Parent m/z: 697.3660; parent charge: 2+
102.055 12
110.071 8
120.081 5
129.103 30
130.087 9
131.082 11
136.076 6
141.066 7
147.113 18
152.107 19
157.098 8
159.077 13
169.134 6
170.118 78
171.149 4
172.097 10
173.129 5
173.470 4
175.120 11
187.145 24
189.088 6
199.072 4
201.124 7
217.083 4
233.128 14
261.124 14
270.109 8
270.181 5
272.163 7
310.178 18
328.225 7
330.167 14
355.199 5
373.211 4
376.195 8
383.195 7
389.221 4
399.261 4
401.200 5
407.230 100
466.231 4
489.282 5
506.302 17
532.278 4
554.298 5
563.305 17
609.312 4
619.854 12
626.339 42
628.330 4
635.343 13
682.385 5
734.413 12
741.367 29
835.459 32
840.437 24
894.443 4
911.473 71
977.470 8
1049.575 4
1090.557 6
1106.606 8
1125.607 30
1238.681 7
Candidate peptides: {"ASEGK(+86.04)TVEVPYK": "90%"}
PTMs: hydroxyisobutyrylation on K5
Calculated mass: 1392.7137 Da
Error: +2.7 ppm
Cleavages seen: 9 of 11
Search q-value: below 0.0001
Source protein: GMP reductase 1 (Gmpr, Q9DCZ1)
Observed mass: 1392.717 Da
Fragment ions:
102.055 12 immonium E
110.071 8 ?
120.081 5 ?
129.103 30 y1-H2O
130.087 9 y1-NH3
131.082 11 a2
136.076 6 immonium Y
141.066 7 b2-H2O
147.113 18 y1
152.107 19 ?
157.098 8 ?
159.077 13 b2
169.134 6 ?
170.118 78 ?
171.149 4 ?
172.097 10 ?
173.129 5 ?
173.470 4 ?
175.120 11 ?
187.145 24 ?
189.088 6 ?
199.072 4 ?
201.124 7 ?
217.083 4 ?
233.128 14 ?
261.124 14 ?
270.109 8 b3-H2O
270.181 5 ?
272.163 7 ?
310.178 18 y2
328.225 7 ?
330.167 14 internal TVE
355.199 5 internal GK(+86.04)T-H2O
373.211 4 internal GK(+86.04)T
376.195 8 ?
383.195 7 ?
389.221 4 y3-H2O
399.261 4 ?
401.200 5 ?
407.230 100 y3
466.231 4 ?
489.282 5 ?
506.302 17 y4
532.278 4 ?
554.298 5 ?
563.305 17 ?
609.312 4 ?
619.854 12 ?
626.339 42 ?
628.330 4 ?
635.343 13 y5
682.385 5 ?
734.413 12 y6
741.367 29 ?
835.459 32 y7
840.437 24 ?
894.443 4 ?
911.473 71 ?
977.470 8 ?
1049.575 4 ?
1090.557 6 ?
1106.606 8 y9
1125.607 30 ?
1238.681 7 ?

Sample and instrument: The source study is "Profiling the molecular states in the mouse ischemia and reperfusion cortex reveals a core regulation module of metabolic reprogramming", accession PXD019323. Species sampled: Mus musculus. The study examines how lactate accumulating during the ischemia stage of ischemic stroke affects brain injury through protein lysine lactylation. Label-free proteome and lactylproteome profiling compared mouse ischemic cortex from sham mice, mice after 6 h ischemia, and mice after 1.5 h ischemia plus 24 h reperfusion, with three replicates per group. Proteolysis: trypsin. Data were collected with HCD fragmentation on Q Exactive Plus.